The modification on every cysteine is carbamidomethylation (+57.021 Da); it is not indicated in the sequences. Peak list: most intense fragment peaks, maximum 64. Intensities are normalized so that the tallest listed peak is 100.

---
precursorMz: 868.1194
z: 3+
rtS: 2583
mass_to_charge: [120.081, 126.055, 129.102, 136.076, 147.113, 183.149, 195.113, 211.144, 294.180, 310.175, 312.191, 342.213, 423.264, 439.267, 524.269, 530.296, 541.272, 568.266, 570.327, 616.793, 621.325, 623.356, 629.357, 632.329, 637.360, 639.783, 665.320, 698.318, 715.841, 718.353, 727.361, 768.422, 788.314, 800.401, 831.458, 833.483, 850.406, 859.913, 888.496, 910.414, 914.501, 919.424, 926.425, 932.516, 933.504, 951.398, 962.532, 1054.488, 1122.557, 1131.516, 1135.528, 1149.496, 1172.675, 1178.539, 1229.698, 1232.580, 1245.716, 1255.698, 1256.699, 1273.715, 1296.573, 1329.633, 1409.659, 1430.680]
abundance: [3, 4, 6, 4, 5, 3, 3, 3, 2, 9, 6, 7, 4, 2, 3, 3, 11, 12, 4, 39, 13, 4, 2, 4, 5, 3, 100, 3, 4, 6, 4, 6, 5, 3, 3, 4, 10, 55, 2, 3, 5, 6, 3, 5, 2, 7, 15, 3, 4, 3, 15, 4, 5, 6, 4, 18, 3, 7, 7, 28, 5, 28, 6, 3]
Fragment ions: 147.113: y1 +K | 632.329: y5 | 910.414: y7 +YD | 1135.528: y9 +PQ | 568.266: y9^2 | 1232.580: y10 +P | 616.793: y10^2 | 1329.633: y11 +P | 665.320: y11^2 | 1430.680: y12 +T | 715.841: y12^2 | 342.213: b3 +KNV | 439.267: b4 +P | 833.483: b8 | 962.532: b9 +E | 530.296: b10^2 +P | 1172.675: b11 +L | 1273.715: b12 +T | 637.360: b12^2 | 129.102: y1-H2O | 1122.557: y20-NH3^2 | 1255.698: b12-H2O | 1256.699: b12-NH3 | 1245.716: a12 | 183.149: int(PL-CO) | 195.113: int(PP) | 211.144: int(PL) | 294.180: int(VPP) | 312.191: int(PLT) | 524.269: int(PPSIE) | 621.325: int(PPPSIE) | 698.318: int(PPPQYD) | 136.076: imm. Y
Candidate: KNVPPPSIEPLTPPPQYDEVQEK
Confidence: very high
Modified residues: none
Monoisotopic mass: 2601.3326 Da
Error: +1.4 ppm
Matched intensity: 65%
Cleavages seen: 12 of 22
Species: Homo sapiens
Observed mass: 2601.336 Da
Residues whose order the peaks leave open: K1-V3, P5-I8, P15-Q16, Y17-D18, E19-E22

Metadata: The sample analysed here came from Homo sapiens. Fragmentation mode: HCD.